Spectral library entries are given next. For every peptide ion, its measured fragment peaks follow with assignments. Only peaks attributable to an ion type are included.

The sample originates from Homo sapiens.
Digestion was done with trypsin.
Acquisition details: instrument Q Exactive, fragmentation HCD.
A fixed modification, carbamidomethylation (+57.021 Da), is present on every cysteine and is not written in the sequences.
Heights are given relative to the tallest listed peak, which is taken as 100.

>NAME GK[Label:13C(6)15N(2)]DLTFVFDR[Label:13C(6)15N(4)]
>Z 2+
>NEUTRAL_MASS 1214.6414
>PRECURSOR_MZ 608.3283
MZ         Abund      Ion
--------------------------------
120.081    100        immonium F
177.113    14         b2-NH3
185.127    89         y1
194.137    62         b2
291.154    22         b3-H2O
309.164    50         b3
447.222    12         y3
546.291    18         y4
693.357    50         y5
794.403    67         y6
907.486    42         y7
1022.516   70         y8
//
Probability correct: 99%

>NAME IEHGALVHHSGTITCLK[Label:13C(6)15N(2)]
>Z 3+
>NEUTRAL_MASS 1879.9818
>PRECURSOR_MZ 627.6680
MZ         Abund      Ion
--------------------------------
110.071    100        immonium H
133.043    8          immonium C(cam)
137.116    41         y1-H2O
155.127    29         y1
215.139    12         a2
268.210    6          y2
380.190    6          b3
428.239    9          y3
503.763    6          y9-H2O^2
508.255    6          b5
512.769    13         y9^2
529.289    9          y4
546.957    10         y15^3
547.291    12         y15^3 isotope
621.334    6          b6
720.401    6          b7
751.404    9          y14^2
751.903    9          y14^2 isotope
800.440    9          y7
887.474    18         y8
1024.525   7          y9
//
Probability correct: 99%

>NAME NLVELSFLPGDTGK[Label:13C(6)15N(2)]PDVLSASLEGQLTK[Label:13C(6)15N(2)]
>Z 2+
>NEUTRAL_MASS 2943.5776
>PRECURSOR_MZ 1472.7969
MZ         Abund      Ion
--------------------------------
101.071    7          immonium Q
120.081    22         immonium F
137.116    20         y1-H2O
183.113    8          internal LS-H2O
200.139    76         a2
201.123    19         internal LS
228.134    100        b2
229.117    32         internal VE
256.174    15         y2
270.107    8          internal PGD
299.206    15         a3
310.174    8          b3-NH3
312.155    18         internal PDV
327.202    82         b3
342.201    26         internal LVE
369.259    18         y3
439.219    17         b4-NH3
456.244    99         b4
552.299    15         b5-NH3
554.336    49         y5
564.285    66         internal PGDTGK[Label:13C(6)15N(2)]
569.328    39         b5
638.349    29         b6-H2O
656.367    34         b6
683.381    25         y6
785.422    44         b7-H2O
796.461    17         y7
803.430    28         b7
883.493    18         y8
916.510    26         b8
954.529    7          y9
1015.041   37         y20^2
1041.558   29         y10
1154.646   8          y11
1253.702   20         y12
1465.795   57         y14
2029.088   72         y20
//
Probability correct: 99%